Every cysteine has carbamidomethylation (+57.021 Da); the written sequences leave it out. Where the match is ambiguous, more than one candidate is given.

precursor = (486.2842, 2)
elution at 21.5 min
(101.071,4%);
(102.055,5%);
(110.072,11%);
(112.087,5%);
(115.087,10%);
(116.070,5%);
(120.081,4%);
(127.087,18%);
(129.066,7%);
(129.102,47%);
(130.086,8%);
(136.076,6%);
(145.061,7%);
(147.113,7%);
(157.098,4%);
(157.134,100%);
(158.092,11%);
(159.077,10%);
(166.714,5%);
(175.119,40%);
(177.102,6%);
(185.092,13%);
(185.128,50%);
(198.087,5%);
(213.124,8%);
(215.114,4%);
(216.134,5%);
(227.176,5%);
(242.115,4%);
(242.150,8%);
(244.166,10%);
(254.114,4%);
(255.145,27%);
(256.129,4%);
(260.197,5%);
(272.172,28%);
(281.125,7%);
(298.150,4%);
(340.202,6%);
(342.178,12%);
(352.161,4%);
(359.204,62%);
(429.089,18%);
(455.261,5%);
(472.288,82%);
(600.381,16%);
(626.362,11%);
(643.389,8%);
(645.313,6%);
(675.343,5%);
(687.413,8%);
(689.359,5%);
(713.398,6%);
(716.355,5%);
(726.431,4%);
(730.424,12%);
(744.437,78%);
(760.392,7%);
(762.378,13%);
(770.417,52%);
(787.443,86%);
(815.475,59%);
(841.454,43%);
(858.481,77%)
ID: [Carbamyl]-IAGSKLSPR
Certainty: 0.95
Elemental formula: C41H74N14O13 | Precursor error: -2.2 ppm | Explained intensity: 44% | Bond coverage: 8 of 8 | Taxon: Homo sapiens | Precursor neutral mass: 970.554 Da
Fragment assignments: 175.119 y1, 272.172 y2, 359.204 y3, 472.288 y4, 600.381 y5, 687.413 y6, 744.437 y7, 815.475 y8, 157.098 b1, 158.092 y1-17, 255.145 y2-17, 342.178 y3-17, 455.261 y4-17, 726.431 y7-18, 129.102 a1, 101.071 int AG-28, 129.066 int AG, 145.061 int GS, 185.092 int SP, 216.134 int SK, 112.087 immonium R-17

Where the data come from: Biological source: Homo sapiens. Conditions of this sample: clinical group: histologically normal; time: adult; material: monocytes; extract: SDS-PAGE gel protein fractionation; method: gel fractionation, LTQ Orbitrap Velos; fraction: 36. The sample was digested using trypsin. MS2 fragmentation method: HCD.